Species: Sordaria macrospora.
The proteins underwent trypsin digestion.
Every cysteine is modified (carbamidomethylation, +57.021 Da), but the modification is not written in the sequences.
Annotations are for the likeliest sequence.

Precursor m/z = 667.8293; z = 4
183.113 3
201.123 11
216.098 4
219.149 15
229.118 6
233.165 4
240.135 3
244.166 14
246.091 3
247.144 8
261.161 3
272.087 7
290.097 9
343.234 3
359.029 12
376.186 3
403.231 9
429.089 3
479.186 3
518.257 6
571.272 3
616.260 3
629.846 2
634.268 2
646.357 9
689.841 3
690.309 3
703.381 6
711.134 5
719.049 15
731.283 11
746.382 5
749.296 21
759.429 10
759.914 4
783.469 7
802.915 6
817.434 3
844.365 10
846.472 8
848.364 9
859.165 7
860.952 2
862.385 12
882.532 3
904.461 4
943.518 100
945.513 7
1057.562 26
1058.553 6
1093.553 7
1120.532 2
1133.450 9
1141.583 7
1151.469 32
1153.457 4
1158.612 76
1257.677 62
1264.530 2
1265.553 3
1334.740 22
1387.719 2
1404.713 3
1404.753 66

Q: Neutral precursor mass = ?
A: The m/z less the proton mass (1.00728), all multiplied by 4, is 2667.288 Da.

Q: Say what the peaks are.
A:
* 403.231 = y3 +VER
* 518.257 = y4 +D
* 646.357 = y5 +K
* 759.429 = y6 +L
* 846.472 = y7 +S
* 943.518 = y8 +P
* 1057.562 = y9 +N
* 1158.612 = y10 +T
* 1257.677 = y11 +V
* 1404.753 = y12 +F
* 634.268 = b5
* 749.296 = b6 +D
* 862.385 = b7 +I
* 1151.469 = b10 +SSD
* 1141.583 = y10-NH3
* 1387.719 = y12-NH3
* 240.135 = b2-H2O
* 616.260 = b5-H2O
* 731.283 = b6-H2O
* 844.365 = b7-H2O
* 1133.450 = b10-H2O
* 183.113 = internal IS-H2O
* 201.123 = internal IS
* 216.098 = internal TN
* 219.149 = internal FV-CO
* 229.118 = internal DI
* 233.165 = internal LF-CO
* 246.091 = internal MN
* 247.144 = internal FV
* 261.161 = internal LF
* 272.087 = internal SSD-H2O
* 290.097 = internal SSD
* 376.186 = internal DLF

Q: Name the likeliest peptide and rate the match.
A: EKMNMDISSDLFVTNPSLKDVER (confidence 0.99)

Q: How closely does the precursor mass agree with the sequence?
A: The m/z calculates to 667.8294, so the error is -0.1 ppm.

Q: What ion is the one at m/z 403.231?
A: What appears at m/z 403.231 is y3, namely the last 3 residues (VER), charge 1+.